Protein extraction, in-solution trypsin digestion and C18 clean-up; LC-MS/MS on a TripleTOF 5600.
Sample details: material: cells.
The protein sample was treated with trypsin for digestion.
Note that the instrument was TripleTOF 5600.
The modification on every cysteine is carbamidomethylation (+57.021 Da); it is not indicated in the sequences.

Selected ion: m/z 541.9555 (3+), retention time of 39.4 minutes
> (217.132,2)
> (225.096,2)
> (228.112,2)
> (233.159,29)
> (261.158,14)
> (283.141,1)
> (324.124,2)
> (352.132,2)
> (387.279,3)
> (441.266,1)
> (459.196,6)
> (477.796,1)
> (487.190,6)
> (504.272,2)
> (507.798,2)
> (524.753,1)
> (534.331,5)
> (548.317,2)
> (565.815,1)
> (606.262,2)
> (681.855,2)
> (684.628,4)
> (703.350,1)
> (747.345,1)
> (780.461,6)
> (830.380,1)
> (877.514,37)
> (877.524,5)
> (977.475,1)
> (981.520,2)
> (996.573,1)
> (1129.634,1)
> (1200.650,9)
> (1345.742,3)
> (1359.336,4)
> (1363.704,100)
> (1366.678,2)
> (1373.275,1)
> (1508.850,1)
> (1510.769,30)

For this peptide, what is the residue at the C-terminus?
The residue is arginine (R).

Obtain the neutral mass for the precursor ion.
With 1.00728 as the proton mass, (m/z − 1.00728) × 3 = 1622.845 Da.

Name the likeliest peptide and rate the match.
LFYADHPFVFLVR (near certain)

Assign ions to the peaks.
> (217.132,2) [?]
> (225.096,2) [?]
> (228.112,2) [?]
> (233.159,29) [a2]
> (261.158,14) [b2]
> (283.141,1) [?]
> (324.124,2) [ADH internal]
> (352.132,2) [?]
> (387.279,3) [y3]
> (441.266,1) [?]
> (459.196,6) [?]
> (477.796,1) [?]
> (487.190,6) [YADH internal]
> (504.272,2) [?]
> (507.798,2) [y8++]
> (524.753,1) [?]
> (534.331,5) [y4]
> (548.317,2) [?]
> (565.815,1) [?]
> (606.262,2) [?]
> (681.855,2) [?]
> (684.628,4) [?]
> (703.350,1) [?]
> (747.345,1) [b6]
> (780.461,6) [y6]
> (830.380,1) [?]
> (877.514,37) [?]
> (877.524,5) [y7]
> (977.475,1) [?]
> (981.520,2) [?]
> (996.573,1) [?]
> (1129.634,1) [y9]
> (1200.650,9) [y10]
> (1345.742,3) [?]
> (1359.336,4) [?]
> (1363.704,100) [y11]
> (1366.678,2) [?]
> (1373.275,1) [?]
> (1508.850,1) [?]
> (1510.769,30) [y12]

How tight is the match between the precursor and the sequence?
From the calculated m/z, 541.9609, an error of -10.0 ppm follows.